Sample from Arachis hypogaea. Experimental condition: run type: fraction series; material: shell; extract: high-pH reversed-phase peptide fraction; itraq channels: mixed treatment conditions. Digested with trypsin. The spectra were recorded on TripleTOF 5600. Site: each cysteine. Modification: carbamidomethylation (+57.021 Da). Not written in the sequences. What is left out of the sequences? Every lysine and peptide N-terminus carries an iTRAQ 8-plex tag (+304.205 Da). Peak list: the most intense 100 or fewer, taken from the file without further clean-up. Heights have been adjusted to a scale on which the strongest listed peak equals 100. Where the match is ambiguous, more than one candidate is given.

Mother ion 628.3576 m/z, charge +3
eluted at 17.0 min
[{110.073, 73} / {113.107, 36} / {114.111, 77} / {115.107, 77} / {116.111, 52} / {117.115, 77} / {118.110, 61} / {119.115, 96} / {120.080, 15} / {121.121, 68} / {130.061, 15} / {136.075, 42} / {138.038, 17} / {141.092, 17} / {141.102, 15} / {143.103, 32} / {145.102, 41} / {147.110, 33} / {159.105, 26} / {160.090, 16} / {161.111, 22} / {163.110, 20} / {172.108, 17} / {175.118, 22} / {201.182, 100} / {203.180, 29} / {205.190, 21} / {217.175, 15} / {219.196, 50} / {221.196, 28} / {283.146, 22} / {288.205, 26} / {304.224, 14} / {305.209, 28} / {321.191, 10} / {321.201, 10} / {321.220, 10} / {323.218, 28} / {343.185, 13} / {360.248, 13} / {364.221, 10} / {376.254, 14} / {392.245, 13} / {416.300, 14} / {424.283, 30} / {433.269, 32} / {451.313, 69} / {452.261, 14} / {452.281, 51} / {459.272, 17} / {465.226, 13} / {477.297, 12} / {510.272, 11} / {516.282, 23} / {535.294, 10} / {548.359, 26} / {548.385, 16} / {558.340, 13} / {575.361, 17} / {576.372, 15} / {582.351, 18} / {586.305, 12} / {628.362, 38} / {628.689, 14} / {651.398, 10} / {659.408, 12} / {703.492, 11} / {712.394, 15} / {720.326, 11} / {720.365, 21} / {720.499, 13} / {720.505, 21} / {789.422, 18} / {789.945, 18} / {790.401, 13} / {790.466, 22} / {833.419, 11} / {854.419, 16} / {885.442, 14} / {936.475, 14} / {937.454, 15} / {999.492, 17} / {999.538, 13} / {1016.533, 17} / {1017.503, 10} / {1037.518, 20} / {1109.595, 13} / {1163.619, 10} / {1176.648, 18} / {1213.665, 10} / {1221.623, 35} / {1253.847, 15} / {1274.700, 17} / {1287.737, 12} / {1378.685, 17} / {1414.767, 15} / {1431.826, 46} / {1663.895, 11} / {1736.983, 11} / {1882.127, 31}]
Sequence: FPGQLNSDLRK
Est. probability: 0.90
Chemical formula: C70[13C]14H139N23[15N]2O23
Error: -20.0 ppm
Bond coverage: 3 of 10
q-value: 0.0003
Fragment annotation:
reporter	113.11
reporter	114.11
reporter	115.11
reporter	116.11
reporter	117.12
reporter	118.11
reporter	119.12
reporter	121.12
a1	424.28
y1	451.31
b1	452.28
y3-NH3	703.49
y3	720.51
b8	1163.62
b10-H2O	1414.77
y10	1431.83